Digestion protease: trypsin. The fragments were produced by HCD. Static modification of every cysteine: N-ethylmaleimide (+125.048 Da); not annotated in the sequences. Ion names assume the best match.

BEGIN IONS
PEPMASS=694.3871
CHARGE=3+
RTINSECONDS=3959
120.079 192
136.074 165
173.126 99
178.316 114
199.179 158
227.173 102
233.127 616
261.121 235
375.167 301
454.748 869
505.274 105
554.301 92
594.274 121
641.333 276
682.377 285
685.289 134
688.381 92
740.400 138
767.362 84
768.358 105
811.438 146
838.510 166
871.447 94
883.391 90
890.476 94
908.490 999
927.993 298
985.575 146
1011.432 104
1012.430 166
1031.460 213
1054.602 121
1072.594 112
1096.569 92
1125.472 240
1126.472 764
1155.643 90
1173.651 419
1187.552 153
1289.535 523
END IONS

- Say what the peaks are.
  120.079 → imm(F)
199.179 → a2
227.173 → b2
454.748 → y8(2+)
505.274 → y9(2+)
554.301 → y4
641.333 → y5
688.381 → precursor-H2O(3+)
740.400 → y6
811.438 → y7
838.510 → b8
871.447 → y16(2+)
890.476 → y8-H2O
908.490 → y8
927.993 → y17(2+)
985.575 → b9
1054.602 → b10-H2O
1096.569 → y10
1155.643 → b11-H2O
1173.651 → b11

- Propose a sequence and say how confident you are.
  LIIGRDGIFSTPAVSHEIR (secure, 99%)

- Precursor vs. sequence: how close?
  The expected m/z is 694.3883, making the error -1.7 ppm.

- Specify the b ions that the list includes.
  b2, b8, b9 and b11.

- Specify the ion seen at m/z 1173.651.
  m/z 1173.651 = b11; the first 11 residues (LIIGRDGIFST), charge 1+.